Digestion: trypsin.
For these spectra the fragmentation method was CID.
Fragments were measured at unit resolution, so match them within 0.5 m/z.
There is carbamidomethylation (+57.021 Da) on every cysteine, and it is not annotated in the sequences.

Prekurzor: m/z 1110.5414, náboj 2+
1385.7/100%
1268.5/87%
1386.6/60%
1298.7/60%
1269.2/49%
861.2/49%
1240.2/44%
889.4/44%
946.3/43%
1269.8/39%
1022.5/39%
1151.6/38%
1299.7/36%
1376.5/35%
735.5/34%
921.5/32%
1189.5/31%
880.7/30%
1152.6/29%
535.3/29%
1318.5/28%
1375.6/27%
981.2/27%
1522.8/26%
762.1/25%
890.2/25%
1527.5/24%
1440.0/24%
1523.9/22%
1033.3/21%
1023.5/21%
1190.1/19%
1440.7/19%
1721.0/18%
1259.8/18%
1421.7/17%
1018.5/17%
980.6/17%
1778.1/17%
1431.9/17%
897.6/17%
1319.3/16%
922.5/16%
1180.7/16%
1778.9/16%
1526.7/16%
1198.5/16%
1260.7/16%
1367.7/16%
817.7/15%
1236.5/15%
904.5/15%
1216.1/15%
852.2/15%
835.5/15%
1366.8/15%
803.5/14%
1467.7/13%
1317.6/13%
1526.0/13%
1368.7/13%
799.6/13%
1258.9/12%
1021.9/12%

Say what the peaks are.
535.3 y4, 735.5 y6, 762.1 y12^2, 835.5 b8, 861.2 y14^2, 889.4 y15^2, 904.5 b9-H2O, 921.5 y7, 922.5 b9, 946.3 y16^2, 1022.5 y8, 1023.5 y8 isotope, 1151.6 y9, 1152.6 y9 isotope, 1180.7 b11-H2O, 1298.7 y10, 1367.7 y11-H2O, 1385.7 y11, 1386.6 y11 isotope, 1467.7 b13-H2O, 1522.8 y12, 1523.9 y12 isotope, 1721.0 y14

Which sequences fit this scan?
1. ELSLGPTHSFETWAENFVR	high

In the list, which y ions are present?
y4, y6, y7, y8, y9, y10, y11, y12, y14, y15 and y16.

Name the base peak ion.
The peak at m/z 1385.7 comes from y11, that is, the last 11 residues (SFETWAENFVR), charge 1+.

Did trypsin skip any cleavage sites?
Count: 0.